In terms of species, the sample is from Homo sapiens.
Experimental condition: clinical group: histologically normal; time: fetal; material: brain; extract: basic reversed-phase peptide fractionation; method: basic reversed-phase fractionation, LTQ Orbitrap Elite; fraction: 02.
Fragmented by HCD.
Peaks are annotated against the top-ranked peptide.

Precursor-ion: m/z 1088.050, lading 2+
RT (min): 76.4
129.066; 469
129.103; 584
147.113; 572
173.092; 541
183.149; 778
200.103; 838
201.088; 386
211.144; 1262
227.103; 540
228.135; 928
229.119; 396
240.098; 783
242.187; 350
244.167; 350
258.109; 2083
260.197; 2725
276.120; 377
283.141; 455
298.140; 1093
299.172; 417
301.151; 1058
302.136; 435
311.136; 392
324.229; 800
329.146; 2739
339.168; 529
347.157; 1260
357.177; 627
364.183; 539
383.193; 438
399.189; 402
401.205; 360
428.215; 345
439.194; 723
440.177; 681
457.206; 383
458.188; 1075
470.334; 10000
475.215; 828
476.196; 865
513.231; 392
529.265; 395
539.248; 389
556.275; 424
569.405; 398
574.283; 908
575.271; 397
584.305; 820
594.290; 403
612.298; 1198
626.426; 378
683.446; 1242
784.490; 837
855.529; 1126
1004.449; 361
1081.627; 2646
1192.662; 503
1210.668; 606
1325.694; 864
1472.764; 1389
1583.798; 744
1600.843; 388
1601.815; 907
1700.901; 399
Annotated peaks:
147.113 y1 +K
260.197 y2 +L
470.334 y4 +PI
569.405 y5 +V
626.426 y6 +G
683.446 y7 +G
784.490 y8 +T
855.529 y9 +A
1081.627 y11 +PE
1210.668 y12 +E
1325.694 y13 +D
1472.764 y14 +F
276.120 b3 +SST
347.157 b4 +A
475.215 b5 +Q
574.283 b6 +V
129.103 y1-H2O
242.187 y2-H2O
1192.662 y12-H2O
1583.798 y15-NH3
258.109 b3-H2O
329.146 b4-H2O
457.206 b5-H2O
458.188 b5-NH3
556.275 b6-H2O
173.092 internal TA
183.149 internal PI-CO
200.103 internal AQ
201.088 internal EA
211.144 internal PI
227.103 internal EP
228.135 internal QV
283.141 internal TAQ-H2O
298.140 internal PEA
299.172 internal AQV
301.151 internal TAQ
302.136 internal EAT
324.229 internal PIL
399.189 internal PEAT
513.231 internal PEATGG
Candidate peptides:
  SSTAQVQFDEPEATGGVPILK via the M+1 peak - 60%
  SSTAQVQ[Deamidated]FDEPEATGGVPILK - 25%
Protein: Neural cell adhesion molecule 1 (NCAM1, P13591); Location: 522-542; Species: Homo sapiens